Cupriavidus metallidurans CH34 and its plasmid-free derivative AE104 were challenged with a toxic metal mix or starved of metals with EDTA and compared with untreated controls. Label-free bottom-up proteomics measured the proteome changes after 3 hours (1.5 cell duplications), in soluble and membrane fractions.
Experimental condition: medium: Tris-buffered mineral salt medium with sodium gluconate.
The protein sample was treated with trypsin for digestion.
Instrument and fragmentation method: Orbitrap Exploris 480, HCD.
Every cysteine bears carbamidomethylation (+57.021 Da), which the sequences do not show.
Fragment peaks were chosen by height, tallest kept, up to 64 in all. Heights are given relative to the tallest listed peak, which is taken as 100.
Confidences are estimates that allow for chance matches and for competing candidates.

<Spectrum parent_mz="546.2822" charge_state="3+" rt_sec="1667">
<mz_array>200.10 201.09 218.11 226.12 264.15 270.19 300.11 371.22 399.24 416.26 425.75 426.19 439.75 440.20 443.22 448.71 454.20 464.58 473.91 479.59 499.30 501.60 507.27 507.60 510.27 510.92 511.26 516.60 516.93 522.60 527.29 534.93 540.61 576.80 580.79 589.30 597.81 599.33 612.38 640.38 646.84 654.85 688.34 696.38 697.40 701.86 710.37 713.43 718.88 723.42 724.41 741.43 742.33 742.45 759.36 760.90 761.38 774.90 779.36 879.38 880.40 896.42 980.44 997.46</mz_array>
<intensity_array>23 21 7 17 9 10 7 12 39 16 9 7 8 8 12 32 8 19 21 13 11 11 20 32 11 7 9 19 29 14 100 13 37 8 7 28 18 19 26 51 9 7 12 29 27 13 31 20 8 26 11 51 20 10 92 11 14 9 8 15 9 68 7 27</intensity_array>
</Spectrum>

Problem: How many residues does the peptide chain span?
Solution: 13 residues.

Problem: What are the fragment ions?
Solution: {"y2+": 218.11, "y4+": 443.22, "y5+": 599.33, "y6+": 759.36, "y7+": 896.42, "y7++": 448.71, "y8+": 997.46, "b2+": 270.19, "b3+": 399.24, "b4+": 527.29, "b4++": 264.15, "b5+": 640.38, "b6+": 741.43, "b6++": 371.22, "b7++": 439.75, "b9++": 597.81, "b11++": 710.37, "y2-H2O+": 200.10, "y2-NH3+": 201.09, "y4-NH3+": 426.19, "y6-NH3+": 742.33, "y7-NH3+": 879.38, "y7-NH3++": 440.20, "y8-NH3+": 980.44, "b4-NH3+": 510.27, "b6-H2O+": 723.42, "b9-NH3++": 589.30, "b11-NH3++": 701.86, "a4+": 499.30, "a5+": 612.38, "a6+": 713.43, "prec-NH3+++": 540.61, "internal PQ": 226.12, "internal HCR": 454.20}

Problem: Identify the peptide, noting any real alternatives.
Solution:
1. RLEQLTHCRPQQA | 0.99

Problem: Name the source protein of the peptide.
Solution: Transcriptional regulator, TetR family (shcR, Q1LF07), residues 187 to 199.

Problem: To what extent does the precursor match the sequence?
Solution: Error -1.0 ppm vs. calculated m/z 546.2827.